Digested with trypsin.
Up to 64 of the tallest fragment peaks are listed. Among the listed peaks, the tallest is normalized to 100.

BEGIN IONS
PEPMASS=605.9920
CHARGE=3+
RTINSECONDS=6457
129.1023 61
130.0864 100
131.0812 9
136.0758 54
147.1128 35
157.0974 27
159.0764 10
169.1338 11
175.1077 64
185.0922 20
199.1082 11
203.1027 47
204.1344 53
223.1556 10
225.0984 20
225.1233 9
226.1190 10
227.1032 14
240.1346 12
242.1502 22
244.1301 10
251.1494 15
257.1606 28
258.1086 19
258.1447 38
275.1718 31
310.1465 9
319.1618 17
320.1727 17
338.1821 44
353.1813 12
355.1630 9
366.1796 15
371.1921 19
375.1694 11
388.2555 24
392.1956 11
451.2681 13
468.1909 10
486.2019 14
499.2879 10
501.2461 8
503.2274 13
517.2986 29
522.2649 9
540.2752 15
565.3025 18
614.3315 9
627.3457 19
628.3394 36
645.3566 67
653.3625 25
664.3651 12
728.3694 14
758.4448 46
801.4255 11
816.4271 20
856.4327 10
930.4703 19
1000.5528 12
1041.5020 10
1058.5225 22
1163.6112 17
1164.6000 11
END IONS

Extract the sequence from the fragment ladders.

The precursor has m/z 605.9920 and charge 3+, which gives a neutral mass of 1814.954 Da.

Reading from the C-terminal end, the y series starts at water plus a proton (19.018):
y1 147.1128: +128.0950 = K
y2 275.1718: +128.0590 = Q
y3 388.2555: +113.0837 = L/I
y4 517.2986: +129.0431 = E
y5 645.3566: +128.0580 = Q
y6 758.4448: +113.0882 = L/I
y8 1000.5528: +242.1080 = a gap (could be E + L/I, or N + Q, in either order)
y9 1163.6112: +163.0584 = Y
Going from the last y ion to the whole peptide (MH+): 652.35 = a stretch that the mass alone does not identify

b ladder as read from the N-terminus, with a proton (1.007) as the base:
b2 203.1027: +202.0954 = a gap (could be A + M, or T + T, in either order)
b 540.2752: +337.1725 = a stretch that the mass alone does not identify
b 653.3625: +113.0873 = L/I
b 816.4271: +163.0646 = Y
b 930.4703: +114.0432 = N
b 1058.5225: +128.0522 = Q

Combined: [202.0954 Da][337.1725 Da]LYNQLQELQK. These steps give only the mass of each gap. Read L as L or I.

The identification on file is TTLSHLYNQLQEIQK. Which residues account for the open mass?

202.0954 Da is TT, whose residues add up to 202.095.
337.1725 Da is LSH, whose residues add up to 337.175.
Whole peptide: calculated 1814.953 Da, measured 1814.954.

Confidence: 99%
Assigned peaks: 130.09 y1-NH3+, 645.36 y5+, 175.11 a2+, 129.10 y1-H2O+, 136.08 Y immonium, 203.10 b2+, 758.44 y6+, 338.18 internal LSH, 258.14 y2-NH3+, 147.11 y1+, 275.17 y2+, 517.30 y4+, 257.16 y2-H2O+, 653.36 b6+, 388.26 y3+, 242.15 internal QL, 1058.52 b9+, 225.10 internal SH, 185.09 b2-H2O+, 816.43 b7+, 371.19 internal LQE, 930.47 b8+, 627.35 y5-H2O+, 258.11 internal QE, 320.17 internal LSH-H2O, 1163.61 y9+, 251.15 internal HL, 540.28 b5+, 451.27 internal LSHL, 1000.55 y8+, 353.18 internal LQE-H2O, 1041.50 b9-NH3+, 223.16 internal HL-CO, 499.29 y4-H2O+, 522.26 b5-H2O+, 501.25 internal SHLY